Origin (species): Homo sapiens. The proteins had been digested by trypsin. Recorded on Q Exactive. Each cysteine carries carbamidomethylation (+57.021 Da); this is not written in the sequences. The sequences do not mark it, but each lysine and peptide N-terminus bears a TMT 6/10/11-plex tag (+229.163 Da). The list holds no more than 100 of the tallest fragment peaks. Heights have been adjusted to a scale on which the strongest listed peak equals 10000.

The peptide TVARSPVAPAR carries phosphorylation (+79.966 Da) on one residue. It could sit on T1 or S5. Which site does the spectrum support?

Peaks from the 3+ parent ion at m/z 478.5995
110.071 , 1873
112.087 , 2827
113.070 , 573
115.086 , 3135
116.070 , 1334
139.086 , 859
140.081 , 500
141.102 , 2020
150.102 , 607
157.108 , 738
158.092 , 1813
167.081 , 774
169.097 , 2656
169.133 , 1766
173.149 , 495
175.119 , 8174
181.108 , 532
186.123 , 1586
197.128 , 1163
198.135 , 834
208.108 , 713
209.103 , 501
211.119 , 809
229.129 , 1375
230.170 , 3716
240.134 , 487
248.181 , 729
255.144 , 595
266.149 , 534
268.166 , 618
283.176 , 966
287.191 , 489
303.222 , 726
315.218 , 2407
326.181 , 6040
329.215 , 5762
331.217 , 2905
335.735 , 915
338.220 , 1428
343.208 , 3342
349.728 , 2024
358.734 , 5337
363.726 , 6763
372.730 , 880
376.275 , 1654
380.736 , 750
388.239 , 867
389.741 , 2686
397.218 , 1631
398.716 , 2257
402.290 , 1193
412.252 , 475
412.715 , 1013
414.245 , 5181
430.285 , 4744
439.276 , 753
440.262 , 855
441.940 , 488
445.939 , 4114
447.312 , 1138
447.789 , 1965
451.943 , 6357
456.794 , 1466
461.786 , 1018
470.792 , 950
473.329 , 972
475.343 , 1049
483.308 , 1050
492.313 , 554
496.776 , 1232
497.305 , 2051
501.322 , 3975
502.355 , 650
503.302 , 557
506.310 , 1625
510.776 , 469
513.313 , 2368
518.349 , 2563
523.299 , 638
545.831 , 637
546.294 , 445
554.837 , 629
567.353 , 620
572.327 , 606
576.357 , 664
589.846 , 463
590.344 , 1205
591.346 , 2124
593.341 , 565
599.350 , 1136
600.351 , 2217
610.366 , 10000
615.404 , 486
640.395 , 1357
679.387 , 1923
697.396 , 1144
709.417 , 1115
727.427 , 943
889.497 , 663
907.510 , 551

Checked against b4^2+ at 329.215, b2 at 430.285 and b3 at 501.322: S5 fits, no fit for T1. The peptide is TVARS[Phospho]PVAPAR; the site is S5.

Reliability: almost certain
Assignments: 610.366 is y6, 175.119 is y1, 363.726 is b5-H3PO4^2+, 326.181 is y3-NH3, 329.215 is b4^2+, 414.245 is y4, 430.285 is b2, 445.939 is p-H3PO4^3+, 501.322 is b3, 230.170 is intact tag, 343.208 is y3, 331.217 is b1, 112.087 is imm. R-NH3, 169.097 is int(AP), 513.313 is y5, 497.305 is b8-H3PO4^2+, 141.102 is int(AP-CO), 679.387 is y7-H3PO4, 158.092 is y1-NH3, 169.133 is int(PV-CO), 397.218 is y4-NH3, 229.129 is y2-NH3, 640.395 is b4-NH3, 402.290 is a2, 197.128 is int(PV), 483.308 is b3-H2O, 461.786 is b7-H3PO4^2+, 412.715 is b5^2+, 473.329 is a3, 157.108 is y1-H2O, 303.222 is a1, 545.831 is b9-H3PO4^2+, 268.166 is int(PVA), 593.341 is y6-NH3, 503.302 is y10-H3PO4^2+, 240.134 is int(APA), 412.252 is b6-H3PO4^2+, 510.776 is b7^2+, 546.294 is b8^2+